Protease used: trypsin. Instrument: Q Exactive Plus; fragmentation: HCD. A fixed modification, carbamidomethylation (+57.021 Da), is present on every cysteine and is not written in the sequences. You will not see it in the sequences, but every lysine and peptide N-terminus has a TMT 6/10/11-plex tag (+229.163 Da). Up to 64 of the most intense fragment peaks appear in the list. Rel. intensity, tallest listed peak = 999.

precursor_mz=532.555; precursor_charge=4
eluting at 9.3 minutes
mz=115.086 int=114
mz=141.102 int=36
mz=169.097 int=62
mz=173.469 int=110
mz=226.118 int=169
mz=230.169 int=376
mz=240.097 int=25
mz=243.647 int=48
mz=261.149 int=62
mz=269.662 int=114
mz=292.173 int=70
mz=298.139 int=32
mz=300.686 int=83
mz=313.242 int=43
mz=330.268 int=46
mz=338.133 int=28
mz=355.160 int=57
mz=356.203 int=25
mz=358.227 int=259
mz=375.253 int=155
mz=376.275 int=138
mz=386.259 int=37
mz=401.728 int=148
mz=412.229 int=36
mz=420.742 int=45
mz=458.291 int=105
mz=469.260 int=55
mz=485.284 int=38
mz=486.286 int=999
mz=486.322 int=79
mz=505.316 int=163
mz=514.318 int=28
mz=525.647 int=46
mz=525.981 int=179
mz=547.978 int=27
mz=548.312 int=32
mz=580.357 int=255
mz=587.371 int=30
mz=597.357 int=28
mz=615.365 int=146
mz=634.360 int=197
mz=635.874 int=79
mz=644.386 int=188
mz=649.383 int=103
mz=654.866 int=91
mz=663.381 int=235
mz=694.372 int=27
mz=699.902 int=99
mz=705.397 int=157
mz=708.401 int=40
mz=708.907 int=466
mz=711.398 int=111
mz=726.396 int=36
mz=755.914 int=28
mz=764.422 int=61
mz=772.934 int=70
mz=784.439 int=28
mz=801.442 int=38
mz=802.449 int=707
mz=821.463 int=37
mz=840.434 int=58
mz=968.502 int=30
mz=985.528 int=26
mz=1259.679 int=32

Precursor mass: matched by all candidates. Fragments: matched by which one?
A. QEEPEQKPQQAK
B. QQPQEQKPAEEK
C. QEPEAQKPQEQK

Answer: B, QQPQEQKPAEEK. How many b and y ions match? 2 for A, 18 for B and 2 for C.

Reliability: 99%
Identified fragments: b2 = 486.286, y5 = 802.449, y8++ = 708.907, cleaved tag = 230.169, b1 = 358.227, y6++ = 580.357, b7++ = 663.381, y3 = 634.360, y7++ = 644.386, internal-QP = 226.118, y2 = 505.316, y4 = 705.397, y5++ = 401.728, internal-EQK = 615.365, y1 = 376.275, b4 = 711.398, a2 = 458.291, y8-H2O++ = 699.902, b7-NH3++ = 654.866, internal-QK = 486.322, y7-NH3++ = 635.874, y9++ = 772.934, internal-PA = 169.097, y9-NH3++ = 764.422, b5 = 840.434, internal-PQE = 355.160, b2-NH3 = 469.260, y10++ = 821.463, internal-PA-CO = 141.102, internal-PAE = 298.139, y10+++ isotope = 548.312, b6 = 968.502, y5-H2O = 784.439, internal-EQK-H2O = 597.357, y10+++ = 547.978, b4-NH3 = 694.372